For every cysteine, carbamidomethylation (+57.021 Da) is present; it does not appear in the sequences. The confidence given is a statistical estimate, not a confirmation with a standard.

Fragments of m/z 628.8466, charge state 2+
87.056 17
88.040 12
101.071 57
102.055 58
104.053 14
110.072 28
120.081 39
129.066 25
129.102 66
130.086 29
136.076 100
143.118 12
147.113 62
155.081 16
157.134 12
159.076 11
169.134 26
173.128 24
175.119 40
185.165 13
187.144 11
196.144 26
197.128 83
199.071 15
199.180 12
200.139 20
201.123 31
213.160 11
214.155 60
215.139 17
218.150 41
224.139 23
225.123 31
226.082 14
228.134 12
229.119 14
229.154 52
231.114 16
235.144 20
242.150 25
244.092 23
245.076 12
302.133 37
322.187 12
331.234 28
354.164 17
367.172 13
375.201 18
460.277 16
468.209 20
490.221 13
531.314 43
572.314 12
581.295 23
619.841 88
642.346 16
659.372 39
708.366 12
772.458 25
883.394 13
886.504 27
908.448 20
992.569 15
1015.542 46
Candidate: QLENLQAELAK - confident, 99%
Modified residues: none; Molecular formula: C54H93N15O19; Calculated mass: 1255.6772 Da; Share of listed intensity explained: 55%; Bond coverage: 9 of 10; Protein match: Dynein heavy chain (GL50803_00103059, A8BVW7); Position in protein: 1905-1915; Species: Giardia intestinalis; Measured neutral mass: 1255.679 Da; Stretches of unproven order: Q1-L2
Peak labels:
87.056 17 immonium N
88.040 12 none
101.071 57 a1
102.055 58 immonium E
104.053 14 none
110.072 28 none
120.081 39 none
129.066 25 none
129.102 66 y1-18
130.086 29 y1-17
136.076 100 none
143.118 12 none
147.113 62 y1
155.081 16 none
157.134 12 none
159.076 11 none
169.134 26 none
173.128 24 none
175.119 40 none
185.165 13 none
187.144 11 none
196.144 26 none
197.128 83 none
199.071 15 none
199.180 12 none
200.139 20 y2-18
201.123 31 y2-17
213.160 11 none
214.155 60 a2
215.139 17 none
218.150 41 y2
224.139 23 b2-18
225.123 31 b2-17
226.082 14 internal EN-18
228.134 12 internal NL
229.119 14 none
229.154 52 none
231.114 16 none
235.144 20 none
242.150 25 b2
244.092 23 internal EN
245.076 12 none
302.133 37 none
322.187 12 none
331.234 28 y3
354.164 17 b3-17
367.172 13 none
375.201 18 none
460.277 16 y4
468.209 20 b4-17
490.221 13 none
531.314 43 y5
572.314 12 none
581.295 23 b5-17
619.841 88 p-18^2
642.346 16 y6-17
659.372 39 y6
708.366 12 b6-18
772.458 25 y7
883.394 13 none
886.504 27 y8
908.448 20 b8-18
992.569 15 none
1015.542 46 y9

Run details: This one is from Giardia lamblia ATCC 50803. Proteomic comparison of two UV-mutagenesis-derived, in vitro selected metronidazole-resistant Giardia intestinalis lines (M1, M2) and a spontaneous sensitive revertant (M1NR) with their parental line WB-C6, to find changes underlying metronidazole resistance. Four replicates per line were grown without metronidazole; M1 was also grown with 20 µM metronidazole. Trophozoites grown to 80% confluence in TYI-S-33, PBS-washed pellets lysed in octyl glucopyranoside/6 M urea, reduced, alkylated, on-filter trypsin digest; label-free 150 min C18 reversed-phase gradient on Q Exactive Plus Orbitrap. Digestion of the proteins employed trypsin. The instrument was Q Exactive Plus, and the fragmentation method was HCD.